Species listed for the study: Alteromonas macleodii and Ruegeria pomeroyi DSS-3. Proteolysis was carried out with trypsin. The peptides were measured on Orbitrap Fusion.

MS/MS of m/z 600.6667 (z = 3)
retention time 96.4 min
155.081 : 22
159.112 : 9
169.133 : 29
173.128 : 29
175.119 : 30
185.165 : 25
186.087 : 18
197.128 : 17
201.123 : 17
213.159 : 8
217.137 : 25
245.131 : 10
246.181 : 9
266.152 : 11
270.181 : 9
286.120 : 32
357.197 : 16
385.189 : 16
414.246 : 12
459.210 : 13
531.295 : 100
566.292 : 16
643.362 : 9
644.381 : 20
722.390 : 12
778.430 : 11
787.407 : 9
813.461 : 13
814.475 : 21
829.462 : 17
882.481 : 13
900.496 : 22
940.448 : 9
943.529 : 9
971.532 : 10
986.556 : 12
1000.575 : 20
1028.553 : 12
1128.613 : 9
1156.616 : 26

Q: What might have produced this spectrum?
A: IMLRELGSAGQIPGMVK (99%)

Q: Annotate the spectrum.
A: int(PG) 155.081, int(GQ) 186.087, a2 217.137, b2 245.131, y2 246.181, y5²⁺ 266.152, int(PGM) 286.120, int(PGMV) 385.189, y5 531.295, b5 643.362, y6 644.381, y15²⁺ 778.430, b7 813.461, y8 829.462, b8-H2O 882.481, b8 900.496, b9 971.532, b10 1028.553, a11 1128.613, b11 1156.616

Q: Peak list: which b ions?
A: b2, b5, b7, b8, b9, b10 and b11.

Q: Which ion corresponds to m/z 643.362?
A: Identity of m/z 643.362: b5 - the first 5 residues (IMLRE), charge 1+.

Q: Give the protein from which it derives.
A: Small ribosomal subunit protein uS14 (rpsN, Q5LW45, Ruegeria pomeroyi), residues 82 to 98.

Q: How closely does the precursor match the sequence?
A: The calculated m/z is 600.6672, so the error is -0.8 ppm.